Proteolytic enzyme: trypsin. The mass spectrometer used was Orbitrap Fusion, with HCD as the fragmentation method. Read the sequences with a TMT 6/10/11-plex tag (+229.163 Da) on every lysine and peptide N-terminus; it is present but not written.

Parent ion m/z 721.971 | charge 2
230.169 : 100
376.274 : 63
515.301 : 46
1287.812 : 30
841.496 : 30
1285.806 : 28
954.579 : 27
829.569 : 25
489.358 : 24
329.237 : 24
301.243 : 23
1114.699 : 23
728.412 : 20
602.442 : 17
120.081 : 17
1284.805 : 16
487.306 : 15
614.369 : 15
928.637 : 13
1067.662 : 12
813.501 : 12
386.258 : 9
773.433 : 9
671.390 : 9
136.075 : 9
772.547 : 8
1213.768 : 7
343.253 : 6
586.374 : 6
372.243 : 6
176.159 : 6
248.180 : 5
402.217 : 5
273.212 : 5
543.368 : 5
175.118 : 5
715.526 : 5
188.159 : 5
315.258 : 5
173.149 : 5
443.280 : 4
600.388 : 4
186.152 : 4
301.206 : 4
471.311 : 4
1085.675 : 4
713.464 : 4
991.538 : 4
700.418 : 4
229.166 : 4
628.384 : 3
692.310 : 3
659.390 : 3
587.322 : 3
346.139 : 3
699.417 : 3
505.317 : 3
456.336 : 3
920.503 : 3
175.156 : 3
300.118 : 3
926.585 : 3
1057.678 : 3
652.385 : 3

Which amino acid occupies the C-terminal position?
Lysine, i.e. K.

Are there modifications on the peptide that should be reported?
None.

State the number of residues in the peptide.
Residues: 10.

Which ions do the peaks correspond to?
376.274 is y1 +K, 489.358 is y2 +L, 602.442 is y3 +L, 715.526 is y4 +L, 772.547 is y5 +G, 829.569 is y6 +G, 928.637 is y7 +V, 1057.678 is y8 +E, 1114.699 is y9 +G, 329.237 is b1 +V, 386.258 is b2 +G, 515.301 is b3 +E, 614.369 is b4 +V, 671.390 is b5 +G, 728.412 is b6 +G, 841.496 is b7 +L, 954.579 is b8 +L, 1067.662 is b9 +L, 301.243 is a1, 487.306 is a3, 586.374 is a4, 700.418 is a6, 813.501 is a7, 926.585 is a8, 230.169 is whole tag

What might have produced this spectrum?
{"VGEVGGLLLK": "very strong, 99%"}

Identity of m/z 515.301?
The peak at m/z 515.301 comes from b3, that is, the first 3 residues (VGE), charge 1+.

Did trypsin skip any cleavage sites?
No site was missed.

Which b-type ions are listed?
b1, b2, b3, b4, b5, b6, b7, b8 and b9.

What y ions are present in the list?
y1, y2, y3, y4, y5, y6, y7, y8 and y9.